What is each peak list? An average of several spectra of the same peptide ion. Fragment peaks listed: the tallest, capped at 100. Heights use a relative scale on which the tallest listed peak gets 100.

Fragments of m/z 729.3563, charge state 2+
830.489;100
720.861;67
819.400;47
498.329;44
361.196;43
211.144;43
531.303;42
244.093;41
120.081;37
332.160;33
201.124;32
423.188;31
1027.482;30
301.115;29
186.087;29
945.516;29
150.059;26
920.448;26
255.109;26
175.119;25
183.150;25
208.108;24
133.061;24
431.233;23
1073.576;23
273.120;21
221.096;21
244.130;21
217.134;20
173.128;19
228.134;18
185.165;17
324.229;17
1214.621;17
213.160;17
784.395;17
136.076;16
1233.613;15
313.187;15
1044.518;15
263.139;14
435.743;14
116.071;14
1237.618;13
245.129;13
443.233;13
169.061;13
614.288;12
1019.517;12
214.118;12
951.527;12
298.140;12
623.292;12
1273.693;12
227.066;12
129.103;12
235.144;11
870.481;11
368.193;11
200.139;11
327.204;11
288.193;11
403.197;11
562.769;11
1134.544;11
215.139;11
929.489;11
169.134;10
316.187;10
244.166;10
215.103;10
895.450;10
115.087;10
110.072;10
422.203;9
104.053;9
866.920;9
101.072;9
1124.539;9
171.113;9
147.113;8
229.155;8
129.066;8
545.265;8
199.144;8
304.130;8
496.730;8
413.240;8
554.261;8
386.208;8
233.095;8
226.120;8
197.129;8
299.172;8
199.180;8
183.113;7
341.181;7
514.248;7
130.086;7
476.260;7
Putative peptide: DQGIDLRNDPLAM
Match confidence: almost certain
Alternative assignments: none in contention
Calculated monoisotopic mass: 1456.6980 Da; Bonds covered: 8 of 12; Protein match: Chaperone protein DnaK (dnaK, P0A6Y8); Residues: 247-259; Protein's organism: Escherichia coli; Order not fixed by the main ion series: D1-Q2, L6-D9
Ions assigned:
150.059: y(1)
221.096: y(2)
431.233: y(4)
929.489: y(8)
1044.518: y(9)
1214.621: y(11)
244.093: b(2)
301.115: b(3)
1027.482: b(9)
514.248: b(9)²⁺
1124.539: b(10)
562.769: b(10)²⁺
1237.618: b(11)
227.066: b(2)-NH3
554.261: b(10)-NH3²⁺
273.120: a(3)
299.172: int. QGI
101.072: immonium Q
104.053: immonium M

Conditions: Species of origin: Escherichia coli. Fragmented using HCD.